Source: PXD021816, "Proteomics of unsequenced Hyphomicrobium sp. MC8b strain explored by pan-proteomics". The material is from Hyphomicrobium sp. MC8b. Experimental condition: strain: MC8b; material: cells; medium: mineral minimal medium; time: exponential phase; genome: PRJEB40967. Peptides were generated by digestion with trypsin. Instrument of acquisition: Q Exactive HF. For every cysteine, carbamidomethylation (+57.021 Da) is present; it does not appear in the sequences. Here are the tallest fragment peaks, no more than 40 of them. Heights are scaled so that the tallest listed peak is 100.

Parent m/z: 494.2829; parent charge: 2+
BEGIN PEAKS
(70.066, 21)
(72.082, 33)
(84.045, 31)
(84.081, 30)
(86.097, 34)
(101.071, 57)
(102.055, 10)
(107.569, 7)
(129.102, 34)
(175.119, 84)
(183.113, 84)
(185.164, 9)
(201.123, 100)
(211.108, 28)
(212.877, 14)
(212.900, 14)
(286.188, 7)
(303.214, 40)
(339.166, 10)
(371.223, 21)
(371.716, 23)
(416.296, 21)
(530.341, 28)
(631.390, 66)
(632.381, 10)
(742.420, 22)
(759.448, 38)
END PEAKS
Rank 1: EVQTNIKR
Estimated confidence: confident
Modifications: none; Chemical formula: C41H74N14O14; Theoretical neutral mass: 986.5509 Da; Mass error: +0.4 ppm; Neutral mass: 986.551 Da; Residues the ladder does not order: E1-V2
What each peak is: {"72.082": "imm(V)", "84.045": "imm(E-H2O)", "84.081": "imm(K-NH3)", "86.097": "imm(L/I)", "101.071": "imm(Q)", "102.055": "a1", "175.119": "y1", "201.123": "a2", "211.108": "b2-H2O", "286.188": "y2-NH3", "303.214": "y2", "339.166": "b3-H2O", "371.223": "y6-H2O²⁺", "371.716": "y6-NH3²⁺", "416.296": "y3", "530.341": "y4", "631.390": "y5", "742.420": "y6-NH3", "759.448": "y6"}